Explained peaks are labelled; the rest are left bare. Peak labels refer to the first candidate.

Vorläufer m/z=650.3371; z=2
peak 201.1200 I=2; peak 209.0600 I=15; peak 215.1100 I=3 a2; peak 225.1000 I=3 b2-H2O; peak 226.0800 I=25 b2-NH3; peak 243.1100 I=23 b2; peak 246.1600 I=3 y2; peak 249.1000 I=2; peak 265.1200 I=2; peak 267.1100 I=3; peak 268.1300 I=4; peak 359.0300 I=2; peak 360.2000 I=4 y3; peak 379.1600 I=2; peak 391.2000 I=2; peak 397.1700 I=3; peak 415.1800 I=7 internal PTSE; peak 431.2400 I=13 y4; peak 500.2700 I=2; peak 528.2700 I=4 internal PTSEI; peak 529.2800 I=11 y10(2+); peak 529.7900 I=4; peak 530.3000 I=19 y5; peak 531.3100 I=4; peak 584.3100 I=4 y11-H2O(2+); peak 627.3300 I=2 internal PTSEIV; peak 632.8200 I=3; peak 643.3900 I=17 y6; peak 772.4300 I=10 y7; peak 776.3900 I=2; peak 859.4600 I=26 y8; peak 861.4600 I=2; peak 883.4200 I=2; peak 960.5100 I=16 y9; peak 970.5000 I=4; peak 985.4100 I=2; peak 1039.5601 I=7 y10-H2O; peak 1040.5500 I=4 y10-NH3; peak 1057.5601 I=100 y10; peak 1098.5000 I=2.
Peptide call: NQPTSEIVANAR 0.99
Mods: none
Calculated monoisotopic mass: 1298.6579 Da
Share of listed intensity explained: 82%
Measured neutral mass: 1298.660 Da
Residues the ladder does not order: N1-Q2, A11-R12

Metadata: Sampled organism(s): Rattus norvegicus. The proteins were cleaved with trypsin. MS used: Q Exactive HF-X.